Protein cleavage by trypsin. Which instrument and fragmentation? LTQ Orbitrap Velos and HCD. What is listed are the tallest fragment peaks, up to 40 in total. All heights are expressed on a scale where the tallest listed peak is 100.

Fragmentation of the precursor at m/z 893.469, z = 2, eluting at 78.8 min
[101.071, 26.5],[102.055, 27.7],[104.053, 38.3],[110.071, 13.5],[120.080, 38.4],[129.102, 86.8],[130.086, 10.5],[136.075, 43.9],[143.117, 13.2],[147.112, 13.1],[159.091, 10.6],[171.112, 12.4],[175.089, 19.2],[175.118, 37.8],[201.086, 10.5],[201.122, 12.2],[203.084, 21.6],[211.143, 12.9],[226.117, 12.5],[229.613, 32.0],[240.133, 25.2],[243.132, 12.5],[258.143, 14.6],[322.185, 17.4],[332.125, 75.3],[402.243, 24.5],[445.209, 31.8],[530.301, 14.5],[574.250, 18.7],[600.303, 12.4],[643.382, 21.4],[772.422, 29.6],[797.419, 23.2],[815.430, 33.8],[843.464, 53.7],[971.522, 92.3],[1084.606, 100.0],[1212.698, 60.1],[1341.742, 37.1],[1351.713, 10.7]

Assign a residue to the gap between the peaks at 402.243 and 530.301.
Observed 128.058, residue mass 128.059, matched to glutamine (Q).

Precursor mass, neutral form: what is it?
1784.923 Da, i.e. (m/z − 1.00728) × 2.

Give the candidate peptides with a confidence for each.
MAELEKLQAELQGAVR (90%)

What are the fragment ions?
y(10): 1084.606
y(9): 971.522
b(3): 332.125
y(11): 1212.698
y(8): 843.464
imm M: 104.053
y(1): 175.118
y(12): 1341.742
b(7): 815.430
b(4): 445.209
y(7): 772.422
imm E: 102.055
imm Q: 101.071
internal-EK-H2O: 240.133
y(4): 402.243
b(7)-H2O: 797.419
b(2): 203.084
y(6): 643.382
a(2): 175.089
b(5): 574.250
internal-EK: 258.143
y(5): 530.301
internal-AV-CO: 143.117
internal-EL: 243.132
internal-AV: 171.112
internal-AE: 201.086